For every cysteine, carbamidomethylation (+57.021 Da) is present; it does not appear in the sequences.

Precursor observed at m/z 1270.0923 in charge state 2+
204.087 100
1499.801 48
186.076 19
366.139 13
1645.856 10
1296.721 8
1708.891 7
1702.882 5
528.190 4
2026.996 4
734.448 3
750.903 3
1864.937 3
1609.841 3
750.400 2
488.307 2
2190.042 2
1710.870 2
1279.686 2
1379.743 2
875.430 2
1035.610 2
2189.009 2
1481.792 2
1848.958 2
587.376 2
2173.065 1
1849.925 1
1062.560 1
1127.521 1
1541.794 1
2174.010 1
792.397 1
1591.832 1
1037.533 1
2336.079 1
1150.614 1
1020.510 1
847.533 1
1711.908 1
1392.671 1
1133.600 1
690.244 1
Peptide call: FN(HexNAc3Hex3Fuc1)STLFVDIIK as its M+1 isotope
Assignment confidence: probable
Runners-up: n/a
Modifications: an N-glycan of composition HexNAc3Hex3Fuc1 on N2; Theoretical neutral mass: 2537.1670 Da; Explained intensity: 86%; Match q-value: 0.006; Protein: Uncharacterized protein (PSYICH_LOCUS2365, A0A9P0CK82); Organism: Psylliodes chrysocephalus; Measured neutral mass: 2538.170 Da (M+1 peak); Residues the ladder does not order: F1-N2, S3-T4, D8-I9
Fragment matches:
204.087 100 oxonium HexNAc
1499.801 48 Y1+
186.076 19 oxonium HexNAc-H2O
366.139 13 oxonium HexHexNAc
1645.856 10 Y1+Fuc+
1296.721 8 Y0+
1708.891 7 ?
1702.882 5 Y2+
528.190 4 oxonium Hex2HexNAc
2026.996 4 Y4+
734.448 3 y6+
750.903 3 Y1++ 13C
1864.937 3 Y3+
1609.841 3 ?
750.400 2 Y1++
488.307 2 y4+
2190.042 2 ?
1710.870 2 ?
1279.686 2 ?
1379.743 2 ?
875.430 2 ?
1035.610 2 y9+
2189.009 2 ?
1481.792 2 ?
1848.958 2 Y2+Fuc+
587.376 2 y5+
2173.065 1 ?
1849.925 1 ?
1062.560 1 ?
1127.521 1 ?
1541.794 1 ?
2174.010 1 ?
792.397 1 b7-NH3+
1591.832 1 ?
1037.533 1 b9+
2336.079 1 ?
1150.614 1 b10+
1020.510 1 b9-NH3+
847.533 1 y7+
1711.908 1 ?
1392.671 1 ?
1133.600 1 b10-NH3+
690.244 1 ?

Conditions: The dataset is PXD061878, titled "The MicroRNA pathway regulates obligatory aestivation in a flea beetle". Species of origin: Psylliodes chrysocephalus. Sample conditions: material: whole body, adult females (pool of 4). The enzyme used for digestion was trypsin. Spectra were recorded on Q Exactive using HCD fragmentation.